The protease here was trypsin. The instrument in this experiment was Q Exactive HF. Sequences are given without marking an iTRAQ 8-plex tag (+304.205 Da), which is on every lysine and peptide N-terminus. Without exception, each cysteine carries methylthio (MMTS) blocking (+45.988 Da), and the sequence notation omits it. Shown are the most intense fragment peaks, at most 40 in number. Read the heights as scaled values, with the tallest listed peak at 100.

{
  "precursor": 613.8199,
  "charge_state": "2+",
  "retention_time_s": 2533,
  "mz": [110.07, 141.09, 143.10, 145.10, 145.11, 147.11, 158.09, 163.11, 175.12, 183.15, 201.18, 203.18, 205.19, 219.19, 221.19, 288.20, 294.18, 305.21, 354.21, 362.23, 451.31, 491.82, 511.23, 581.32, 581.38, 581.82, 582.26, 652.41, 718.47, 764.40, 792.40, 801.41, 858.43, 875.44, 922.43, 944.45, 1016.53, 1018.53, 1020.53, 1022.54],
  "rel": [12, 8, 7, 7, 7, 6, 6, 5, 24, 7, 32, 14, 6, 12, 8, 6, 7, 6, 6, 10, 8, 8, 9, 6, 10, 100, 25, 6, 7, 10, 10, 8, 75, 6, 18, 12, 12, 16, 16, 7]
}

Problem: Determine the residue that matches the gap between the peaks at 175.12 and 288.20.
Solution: The interval measures 113.08 and matches leucine or isoleucine (L/I), residue mass 113.08.

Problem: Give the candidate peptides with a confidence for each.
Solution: {"GCAPIM(ox)LR": "confident"}

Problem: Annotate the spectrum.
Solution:
581.82,p-64^2+
582.26,b3
175.12,y1
362.23,b1
764.40,a5
792.40,b5
581.38,y5-64
511.23,b2
801.41,y7-64
158.09,y1-17
875.44,b6-64
652.41,y6-64
288.20,y2
305.21,cleaved tag